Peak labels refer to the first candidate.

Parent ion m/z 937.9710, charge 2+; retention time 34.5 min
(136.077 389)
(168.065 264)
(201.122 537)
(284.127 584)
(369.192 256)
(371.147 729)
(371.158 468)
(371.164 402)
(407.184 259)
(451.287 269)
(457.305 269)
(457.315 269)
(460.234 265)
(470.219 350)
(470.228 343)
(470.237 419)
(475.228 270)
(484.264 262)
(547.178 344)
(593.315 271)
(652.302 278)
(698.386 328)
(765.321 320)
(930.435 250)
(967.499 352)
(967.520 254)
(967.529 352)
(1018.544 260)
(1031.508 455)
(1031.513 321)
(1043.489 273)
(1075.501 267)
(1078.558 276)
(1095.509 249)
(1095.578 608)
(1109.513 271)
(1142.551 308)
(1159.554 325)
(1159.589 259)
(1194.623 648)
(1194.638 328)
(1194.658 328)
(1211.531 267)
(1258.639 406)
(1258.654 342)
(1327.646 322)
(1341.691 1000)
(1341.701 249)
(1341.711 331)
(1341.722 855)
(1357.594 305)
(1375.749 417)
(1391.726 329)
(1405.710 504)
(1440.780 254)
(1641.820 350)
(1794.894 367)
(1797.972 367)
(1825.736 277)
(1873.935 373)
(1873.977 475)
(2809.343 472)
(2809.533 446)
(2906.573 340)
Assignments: y6 = 698.386; y8 +WM(ox) = 1031.508; y9 +Q = 1159.554; y10 +V = 1258.639; y11 +F = 1405.710; b4 = 371.158; b5 +V = 470.228; y8-CH4SO = 967.520; y9-CH4SO = 1095.578; y9-NH3 = 1142.551; y10-CH4SO = 1194.638; y11-CH4SO = 1341.711; y12-CH4SO = 1440.780
Candidates:
* SPADVFVQWM(ox)QRGQPL (90%)
Formula: C84H127N23O24S
Calculated monoisotopic mass: 1873.9145 Da
Precursor mass error: +6.9 ppm
Share of listed intensity explained: 21%
Bonds covered: 6 of 15
From protein: Immunoglobulin heavy constant mu (IGHM, P01871)
Location: 357-372
Protein's organism: Homo sapiens

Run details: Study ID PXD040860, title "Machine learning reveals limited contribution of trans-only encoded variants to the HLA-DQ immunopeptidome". The sample under study is from Homo sapiens. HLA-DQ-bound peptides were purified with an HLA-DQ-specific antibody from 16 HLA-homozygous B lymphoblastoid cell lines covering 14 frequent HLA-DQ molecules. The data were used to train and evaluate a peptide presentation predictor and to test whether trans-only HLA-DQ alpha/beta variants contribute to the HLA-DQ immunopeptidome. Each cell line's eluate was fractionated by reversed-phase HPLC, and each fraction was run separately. Conditions of this sample: run type: fraction series; strain: IHW09072; material: HLA-homozygous B lymphoblastoid cells; medium: RPMI with 15% fetal bovine serum and sodium pyruvate; extract: HLA-DQ-bound peptides (SPVL3 antibody affinity eluate); fraction: RP-HPLC fraction 24. These are peptides measured without any protease digest. The instrument used was TripleTOF 5600.